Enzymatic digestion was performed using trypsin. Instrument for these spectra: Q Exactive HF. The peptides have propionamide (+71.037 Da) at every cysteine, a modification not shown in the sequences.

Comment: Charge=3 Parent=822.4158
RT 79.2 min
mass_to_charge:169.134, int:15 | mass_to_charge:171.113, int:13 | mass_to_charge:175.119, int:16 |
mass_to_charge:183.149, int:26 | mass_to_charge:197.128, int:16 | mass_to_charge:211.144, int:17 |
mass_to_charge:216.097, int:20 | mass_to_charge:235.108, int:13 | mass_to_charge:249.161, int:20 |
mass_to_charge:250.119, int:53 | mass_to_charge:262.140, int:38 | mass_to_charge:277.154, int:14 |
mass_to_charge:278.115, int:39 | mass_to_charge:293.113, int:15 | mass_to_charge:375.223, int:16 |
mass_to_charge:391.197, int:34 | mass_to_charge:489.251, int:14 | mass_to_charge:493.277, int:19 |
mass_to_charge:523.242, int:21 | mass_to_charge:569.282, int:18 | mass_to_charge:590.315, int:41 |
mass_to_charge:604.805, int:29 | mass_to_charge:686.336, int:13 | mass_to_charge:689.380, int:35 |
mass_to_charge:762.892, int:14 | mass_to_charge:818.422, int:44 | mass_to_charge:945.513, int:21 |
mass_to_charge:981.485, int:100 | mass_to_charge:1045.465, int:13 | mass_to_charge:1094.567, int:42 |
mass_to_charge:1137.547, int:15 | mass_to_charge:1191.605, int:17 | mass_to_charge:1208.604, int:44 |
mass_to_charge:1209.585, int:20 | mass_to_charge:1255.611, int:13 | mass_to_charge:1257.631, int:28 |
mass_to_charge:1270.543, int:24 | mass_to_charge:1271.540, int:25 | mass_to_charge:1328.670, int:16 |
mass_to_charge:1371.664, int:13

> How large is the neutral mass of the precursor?
In daltons, 2464.226, from (m/z − 1.00728) × 3.

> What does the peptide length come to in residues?
21 amino acid residues.

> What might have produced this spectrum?
- NYIEGTKM(ox)LAAYLYEVSQLKD (confidence 0.99)

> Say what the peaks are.
981.485 (y8) | 250.119 (a2) | 1208.604 (b11) | 818.422 (y7) | 1094.567 (y9) | 590.315 (y5) | 278.115 (b2) | 262.140 (y2) | 689.380 (y6) | 391.197 (b3) | 604.805 (b11^2) | 1257.631 (y10) | 216.097 (SQ internal) | 249.161 (YI-CO internal) | 569.282 (b10^2) | 375.223 (y3) | 1328.670 (y11) | 1137.547 (b10) | 293.113 (YE internal) | 277.154 (YI internal) | 1371.664 (b12) | 235.108 (AY internal) | 686.336 (b12^2)

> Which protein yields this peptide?
Cytosolic non-specific dipeptidase (CNDP2, Q3ZC84), residues 455 to 475.

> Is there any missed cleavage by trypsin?
The missed-cleavage count is 2, with no cut after K7 and K20.

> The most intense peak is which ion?
The peak at m/z 981.485 belongs to y8, i.e. the last 8 residues (YEVSQLKD), charge 1+.

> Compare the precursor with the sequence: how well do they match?
Against the calculated m/z of 822.4138, the error is +2.4 ppm.